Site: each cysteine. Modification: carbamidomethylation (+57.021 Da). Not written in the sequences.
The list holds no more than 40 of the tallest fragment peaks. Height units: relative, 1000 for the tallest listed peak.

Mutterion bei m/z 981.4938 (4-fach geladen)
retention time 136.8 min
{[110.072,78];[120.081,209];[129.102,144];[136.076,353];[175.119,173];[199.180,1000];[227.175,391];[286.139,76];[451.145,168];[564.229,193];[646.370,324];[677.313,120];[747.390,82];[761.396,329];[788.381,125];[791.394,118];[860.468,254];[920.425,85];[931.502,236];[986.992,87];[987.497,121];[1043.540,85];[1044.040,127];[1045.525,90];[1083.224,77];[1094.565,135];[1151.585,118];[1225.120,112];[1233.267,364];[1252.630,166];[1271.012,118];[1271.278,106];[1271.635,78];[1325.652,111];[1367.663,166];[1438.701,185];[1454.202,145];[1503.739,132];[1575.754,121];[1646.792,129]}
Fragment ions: 175.12 (y1 +R), 646.37 (y5), 761.40 (y6 +D), 860.47 (y7 +V), 931.50 (y8 +A), 1094.57 (y9 +Y), 1252.63 (y11 +GT), 1367.66 (y12 +D), 1438.70 (y13 +A), 1575.75 (y14 +H), 788.38 (y14++), 1646.79 (y15 +A), 986.99 (y18++ +NLV), 1043.54 (y19++ +L), 1151.59 (y21++ +SE), 1225.12 (y22++ +F), 227.18 (b2 +IL), 677.31 (b6), 199.18 (a2), 286.14 (internal LGD), 451.15 (internal GDYD), 110.07 (Imm-H), 120.08 (Imm-F), 136.08 (Imm-Y), 987.50 (y18++ isotope), 1044.04 (y19++ isotope)
Leading candidate: ILGDYDIKVEQAEFSELNLVAHADGTYAVDMQVLR (confidence 99%)
Modifications: none
Theoretical neutral mass: 3921.9459 Da
Precursor error: +0.1 ppm
Explained intensity: 75%
Source protein: Synapsin-2 (Syn2, Q64332)
Residues: 136-170
Organism: Mus musculus
Precursor neutral mass: 3921.946 Da
Residues whose order the peaks leave open: G3-D6, I7-E13, S15-E16, N18-V20, G25-T26, M31-L34

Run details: The sample derives from Mus musculus. Sample conditions: genotype: wild type; material: forebrain; extract: integral membrane fraction (carbonate-extracted); time: adult. Digestion enzyme: trypsin.